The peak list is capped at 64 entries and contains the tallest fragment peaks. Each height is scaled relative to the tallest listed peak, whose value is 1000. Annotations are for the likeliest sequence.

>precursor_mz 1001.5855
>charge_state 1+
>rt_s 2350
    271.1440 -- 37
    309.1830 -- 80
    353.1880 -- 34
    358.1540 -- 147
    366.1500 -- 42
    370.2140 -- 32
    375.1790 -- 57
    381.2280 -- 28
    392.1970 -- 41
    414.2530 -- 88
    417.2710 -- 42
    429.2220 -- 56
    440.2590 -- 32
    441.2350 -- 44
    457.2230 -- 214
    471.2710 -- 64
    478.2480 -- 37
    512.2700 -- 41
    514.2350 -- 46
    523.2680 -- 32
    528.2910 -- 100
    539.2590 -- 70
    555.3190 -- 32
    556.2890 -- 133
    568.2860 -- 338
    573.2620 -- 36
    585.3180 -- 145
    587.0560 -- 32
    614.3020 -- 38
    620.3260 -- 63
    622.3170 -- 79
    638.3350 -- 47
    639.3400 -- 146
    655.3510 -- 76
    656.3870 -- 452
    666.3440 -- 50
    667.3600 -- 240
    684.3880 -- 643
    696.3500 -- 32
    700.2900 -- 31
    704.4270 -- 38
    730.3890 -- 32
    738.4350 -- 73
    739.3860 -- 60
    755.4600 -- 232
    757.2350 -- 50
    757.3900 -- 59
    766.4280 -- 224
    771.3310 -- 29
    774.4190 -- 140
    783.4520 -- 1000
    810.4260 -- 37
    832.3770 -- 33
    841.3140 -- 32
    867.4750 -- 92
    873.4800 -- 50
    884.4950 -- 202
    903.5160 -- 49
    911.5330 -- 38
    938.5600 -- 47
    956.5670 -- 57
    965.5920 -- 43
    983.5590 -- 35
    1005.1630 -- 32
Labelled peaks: y4 (417.2710), y7 +WGN (774.4190), y8 +V (873.4800), b3 +KVW (414.2530), b4 +G (471.2710), b5 +N (585.3180), b6 +V (684.3880), b7 +V (783.4520), b8 +T (884.4950), y7-NH3 (757.3900), b5-NH3 (568.2860), b6-NH3 (667.3600), b7-NH3 (766.4280), b8-NH3 (867.4750), a6 (656.3870), a7 (755.4600), p-H2O (983.5590), int. GNV (271.1440), int. WGN (358.1540), int. GNVV (370.2140), int. VWGN (457.2230)
Match: KVWGNVVTV 99%
Modified residues: none
Precursor error: +7.6 ppm
Protein: Heterogeneous nuclear ribonucleoprotein R (HNRNPR, O43390)
Precursor neutral mass: 1000.578 Da
Order not shown by the fragments: none

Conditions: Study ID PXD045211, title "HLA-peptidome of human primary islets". Sample source (organism): Homo sapiens. Experimental condition: material: pancreatic islets; clinical group: non-diabetic donor; treatment: none (untreated); extract: HLA class I-bound peptides (W6/32 immunoprecipitation). The peptides were analyzed without enzymatic digestion. Instrument for these spectra: timsTOF SCP.